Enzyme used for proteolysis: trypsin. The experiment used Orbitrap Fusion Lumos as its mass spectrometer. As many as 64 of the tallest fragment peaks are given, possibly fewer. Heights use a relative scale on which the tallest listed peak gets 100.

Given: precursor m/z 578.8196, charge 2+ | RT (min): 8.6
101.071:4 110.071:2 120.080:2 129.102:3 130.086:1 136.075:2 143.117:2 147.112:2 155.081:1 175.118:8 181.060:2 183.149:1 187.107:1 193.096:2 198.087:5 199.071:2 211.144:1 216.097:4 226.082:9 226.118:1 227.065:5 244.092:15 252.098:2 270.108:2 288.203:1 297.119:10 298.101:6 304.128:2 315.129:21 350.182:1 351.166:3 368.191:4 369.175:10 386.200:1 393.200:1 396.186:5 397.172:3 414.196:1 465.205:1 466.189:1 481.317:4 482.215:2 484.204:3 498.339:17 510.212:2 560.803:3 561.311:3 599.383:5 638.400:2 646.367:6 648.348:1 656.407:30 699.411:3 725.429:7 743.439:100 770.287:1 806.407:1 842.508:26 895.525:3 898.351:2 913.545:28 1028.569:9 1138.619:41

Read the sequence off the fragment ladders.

At charge 2+, a precursor m/z of 578.8196 gives a neutral mass of 1155.625 Da.

y series, C-terminal residue first, counted from water plus a proton (19.018):
y1 175.118: +156.100 = R
y2 288.203: +113.085 = L/I
y4 498.339: +210.136 = a gap that fits L/I + P (order open)
y5 599.383: +101.044 = T
y6 656.407: +57.024 = G
y7 743.439: +87.032 = S
y8 842.508: +99.069 = V
y9 913.545: +71.037 = A
y10 1028.569: +115.024 = D
Step from the final y ion to the whole peptide (MH+): 128.06 = Q

The b ions, taken from the N-terminus, build up from a proton (1.007):
b2 244.092: +243.085 = a gap that fits D + Q, or E + N, or G + W (order open)
b3 315.129: +71.037 = A
b4 414.196: +99.067 = V

Result: QDAVSGT(210.136 Da)LR, incomplete where a mass is shown. L = Leu or Ile.

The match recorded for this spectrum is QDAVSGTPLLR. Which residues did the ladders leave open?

- PL: calculated 210.137, observed 210.136
Total: 1155.625 Da calculated, 1155.625 Da from the precursor.

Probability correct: 99%
Explained peaks: 743.439 is y7, 656.407 is y6, 913.545 is y9, 842.508 is y8, 315.129 is b3, 498.339 is y4, 244.092 is b2, 297.119 is b3-H2O, 1028.569 is y10, 226.082 is b2-H2O, 175.118 is y1, 725.429 is y7-H2O, 298.101 is b3-NH3, 599.383 is y5, 396.186 is b4-H2O, 227.065 is b2-NH3, 216.097 is a2, 481.317 is y4-NH3, 101.071 is a1, 397.172 is b4-NH3, 484.204 is b5-NH3, 638.400 is y6-H2O, 187.107 is internal VS, 288.203 is y2, 414.196 is b4, 183.149 is internal PL-CO, 386.200 is a4, 211.144 is internal PL